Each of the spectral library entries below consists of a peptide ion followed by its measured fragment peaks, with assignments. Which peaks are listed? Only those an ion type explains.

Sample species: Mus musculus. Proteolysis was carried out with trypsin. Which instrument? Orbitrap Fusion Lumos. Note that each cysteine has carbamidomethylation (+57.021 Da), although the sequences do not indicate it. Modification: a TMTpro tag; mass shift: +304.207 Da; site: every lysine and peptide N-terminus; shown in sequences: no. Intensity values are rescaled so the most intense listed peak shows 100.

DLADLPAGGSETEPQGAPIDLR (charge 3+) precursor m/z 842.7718
158.09   10% y1-NH3
175.12   41% y1
226.12   17% internal PAG
271.17   5% y2-NH3
283.14   11% internal PQG
288.20   66% y2
305.21   19% tag ion
326.17   6% internal DLP
354.18   6% internal PQGA
386.20   4% y3-NH3
403.23   4% y3
420.24   16% b1
516.31   4% y4
533.32   12% b2
596.34   5% y5-NH3
613.37   19% y5
684.40   6% y6
719.39   100% b4
741.42   20% y7
804.48   6% a5
832.47   56% b5
852.46   3% y8-NH3
869.49   5% y8
966.53   58% y9
1000.56   6% b7
1196.63   6% y11
Confidence: 99%

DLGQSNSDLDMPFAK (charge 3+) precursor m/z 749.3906
120.08   10% imm F
174.09   2% internal SN-CO
175.07   2% internal SD-CO
184.07   3% internal SN-H2O
185.06   3% internal SD-H2O
186.09   3% internal GQ
201.12   6% internal DL-CO
202.08   13% internal SN
203.07   5% internal SD
217.13   31% internal PF-CO
229.12   6% internal DL
245.13   14% internal PF
289.11   3% internal SNS
299.10   3% internal NSD-H2O
305.21   16% tag ion
316.15   3% internal SDL
316.16   4% internal PFA
317.11   4% internal NSD
404.14   4% internal SNSD
420.24   49% b1
431.18   5% internal SDLD
451.32   57% y1
505.33   5% a2
522.36   72% y2
533.32   40% b2
590.35   52% b3
669.42   47% y3
690.41   18% a4
718.40   75% b4
721.37   9% y10^2
766.48   100% y4
777.44   4% a5
787.43   14% b5-H2O
788.41   2% b5-NH3
805.44   29% b5
891.48   3% a6
897.52   5% y5
901.47   3% b6-H2O
919.48   17% b6
978.51   3% a7
988.49   2% b7-H2O
1006.51   12% b7
1012.54   4% y6
1103.53   3% b8-H2O
1104.51   9% b8-NH3
1121.54   29% b8
1234.62   2% b9
1331.63   3% b10-H2O
1332.62   4% b10-NH3
1349.65   28% b10
1480.68   3% b11
Confidence: 99%

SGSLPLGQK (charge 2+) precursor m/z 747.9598
305.21   87% tag ion
364.25   7% a1
392.25   31% b1
396.22   7% internal PLGQ
449.27   15% b2
451.32   95% y1
508.30   21% a3
518.29   16% b3-H2O
536.30   97% b3
562.35   9% y2-NH3
579.38   12% y2
621.39   48% a4
631.37   19% b4-H2O
636.40   45% y3
649.38   74% b4
829.51   10% y5-NH3
831.53   7% a6
846.53   100% y5
859.52   26% b6
959.61   7% y6
1044.60   14% b8
1046.65   8% y7
Confidence: 99%

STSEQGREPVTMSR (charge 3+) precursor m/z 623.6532
112.09   11% imm R-NH3
158.09   16% y1-NH3
175.12   83% y1
245.12   25% y2-NH3
262.15   13% y2
305.21   71% tag ion
392.25   13% b1
393.19   14% y3
493.29   17% b2
494.24   31% y4
525.78   16% b7^2
571.79   10% y10-H2O^2
580.33   14% b3
590.30   9% b8^2
672.35   9% y6-H2O
681.37   13% a4
688.36   12% b10^2
690.36   100% y6
709.37   17% b4
729.88   23% b11-H2O^2
738.88   19% b11^2
801.39   13% y7-H2O
819.40   38% y7
1015.50   17% y9-NH3
1143.55   10% y10-NH3
1160.58   34% y10
1272.59   8% y11-NH3
1359.63   10% y12-NH3
1460.68   14% y13-NH3
1868.94   84% p
Confidence: 99%

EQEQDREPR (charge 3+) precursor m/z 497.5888
112.09   7% imm R-NH3
157.11   3% y1-H2O
158.09   6% y1-NH3
175.12   38% y1
255.14   8% y2-NH3
272.17   100% y2
279.16   14% y4^2
305.21   18% tag ion
383.20   4% y3-H2O
400.70   7% y6^2
401.21   9% y3
434.26   22% b1
529.26   7% y8^2
540.29   7% y4-NH3
545.78   11% b6^2
557.31   7% y4
562.32   11% b2
655.32   6% y5-NH3
691.36   9% b3
783.38   7% y6-NH3
912.41   4% y7-NH3
1040.47   9% y8-NH3
1219.58   21% b7
1490.75   70% p
Confidence: 99%